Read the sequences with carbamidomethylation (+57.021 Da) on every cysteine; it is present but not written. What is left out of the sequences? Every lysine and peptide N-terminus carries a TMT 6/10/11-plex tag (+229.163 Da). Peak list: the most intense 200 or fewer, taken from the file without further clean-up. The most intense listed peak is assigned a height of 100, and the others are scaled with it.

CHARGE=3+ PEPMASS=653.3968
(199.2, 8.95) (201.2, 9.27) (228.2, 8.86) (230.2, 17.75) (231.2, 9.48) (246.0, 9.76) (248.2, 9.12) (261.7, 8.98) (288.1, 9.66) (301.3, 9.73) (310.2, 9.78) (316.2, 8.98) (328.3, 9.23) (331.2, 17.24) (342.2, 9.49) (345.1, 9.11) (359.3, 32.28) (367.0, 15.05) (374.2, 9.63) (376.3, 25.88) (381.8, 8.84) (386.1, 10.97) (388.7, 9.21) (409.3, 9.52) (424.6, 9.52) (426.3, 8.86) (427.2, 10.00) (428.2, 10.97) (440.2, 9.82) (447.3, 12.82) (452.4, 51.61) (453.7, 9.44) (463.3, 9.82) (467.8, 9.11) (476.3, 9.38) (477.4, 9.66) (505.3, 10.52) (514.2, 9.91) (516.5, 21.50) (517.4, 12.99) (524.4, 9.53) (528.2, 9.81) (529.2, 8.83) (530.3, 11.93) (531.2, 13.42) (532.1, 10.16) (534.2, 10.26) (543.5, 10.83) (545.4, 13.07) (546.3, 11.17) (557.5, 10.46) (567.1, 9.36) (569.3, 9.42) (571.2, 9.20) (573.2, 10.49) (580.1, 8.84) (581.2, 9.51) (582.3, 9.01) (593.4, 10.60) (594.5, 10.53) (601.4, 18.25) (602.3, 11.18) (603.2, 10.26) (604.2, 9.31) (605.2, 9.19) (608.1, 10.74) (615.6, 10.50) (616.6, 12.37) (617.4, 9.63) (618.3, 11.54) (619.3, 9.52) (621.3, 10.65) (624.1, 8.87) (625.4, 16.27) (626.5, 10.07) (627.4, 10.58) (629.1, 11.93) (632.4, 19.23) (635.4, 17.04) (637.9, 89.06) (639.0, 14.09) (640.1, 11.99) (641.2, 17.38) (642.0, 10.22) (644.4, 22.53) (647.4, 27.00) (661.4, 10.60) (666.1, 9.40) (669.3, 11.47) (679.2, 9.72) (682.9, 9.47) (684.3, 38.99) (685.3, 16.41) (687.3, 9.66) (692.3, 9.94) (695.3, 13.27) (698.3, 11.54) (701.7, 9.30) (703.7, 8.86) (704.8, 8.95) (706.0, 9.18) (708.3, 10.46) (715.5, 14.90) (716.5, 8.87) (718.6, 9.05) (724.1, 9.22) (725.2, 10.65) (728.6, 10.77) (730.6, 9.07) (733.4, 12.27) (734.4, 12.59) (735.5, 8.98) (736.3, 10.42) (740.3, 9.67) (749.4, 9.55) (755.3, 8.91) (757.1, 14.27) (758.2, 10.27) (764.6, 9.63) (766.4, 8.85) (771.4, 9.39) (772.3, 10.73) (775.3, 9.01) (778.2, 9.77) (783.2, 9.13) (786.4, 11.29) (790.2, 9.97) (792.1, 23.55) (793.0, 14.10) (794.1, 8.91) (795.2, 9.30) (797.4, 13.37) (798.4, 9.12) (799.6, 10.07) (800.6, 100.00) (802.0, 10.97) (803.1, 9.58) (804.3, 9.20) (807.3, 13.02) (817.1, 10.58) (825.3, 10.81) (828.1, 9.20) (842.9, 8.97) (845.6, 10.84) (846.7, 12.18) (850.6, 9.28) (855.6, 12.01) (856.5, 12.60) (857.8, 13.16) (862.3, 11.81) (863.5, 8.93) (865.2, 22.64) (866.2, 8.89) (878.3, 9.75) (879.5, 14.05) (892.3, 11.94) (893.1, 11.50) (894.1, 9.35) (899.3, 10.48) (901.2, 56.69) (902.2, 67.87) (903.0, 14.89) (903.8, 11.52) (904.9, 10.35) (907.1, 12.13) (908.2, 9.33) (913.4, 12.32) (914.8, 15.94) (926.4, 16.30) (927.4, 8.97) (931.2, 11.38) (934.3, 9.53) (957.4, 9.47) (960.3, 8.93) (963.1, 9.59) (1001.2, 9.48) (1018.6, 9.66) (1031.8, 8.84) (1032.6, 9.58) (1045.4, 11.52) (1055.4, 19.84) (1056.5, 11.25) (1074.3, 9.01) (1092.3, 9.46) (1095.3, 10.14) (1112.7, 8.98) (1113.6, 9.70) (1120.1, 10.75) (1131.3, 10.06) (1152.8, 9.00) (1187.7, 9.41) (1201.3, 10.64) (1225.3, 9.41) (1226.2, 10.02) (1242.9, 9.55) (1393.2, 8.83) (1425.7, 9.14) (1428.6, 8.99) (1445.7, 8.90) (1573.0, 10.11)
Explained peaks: 331.2: a1, 359.3: b1, 376.3: y1, 452.4: y4++, 569.3: b3, 637.9: y7++, 684.3: b4, 685.3: b4 isotope, 733.4: y2, 797.4: b5, 800.6: y10++, 846.7: y3, 1032.6: y5, 1055.4: b7, 1056.5: b7 isotope, 1112.7: b8
Ranking:
- EPIDIEEGIKK [very strong]
Formula: C80[13C]12H155N16[15N]3O26; Calculated mass: 1957.1704 Da; Precursor error: -0.9 ppm; Intensity explained: 18%; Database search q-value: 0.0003; Source protein: Succinate--CoA ligase [ADP-forming] subunit beta, mitochondrial (SUCLA2, Q9P2R7); Location: 206-216

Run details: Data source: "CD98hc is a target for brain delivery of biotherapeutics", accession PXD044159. The origin of the sample is Homo sapiens. Brain capillaries lysed in DDM buffer, sonicated, reduced/alkylated, TCA-precipitated, LysC/trypsin digested, TMT 10-plex labelled, pooled, high-pH reversed-phase fractionated into 8 fractions; LC-MS2/MS3 on Orbitrap Fusion. The digesting enzyme was trypsin. The fragmentation method was CID, and the measurements were made on Orbitrap Fusion. Expect fragment mass errors of up to 0.5 m/z.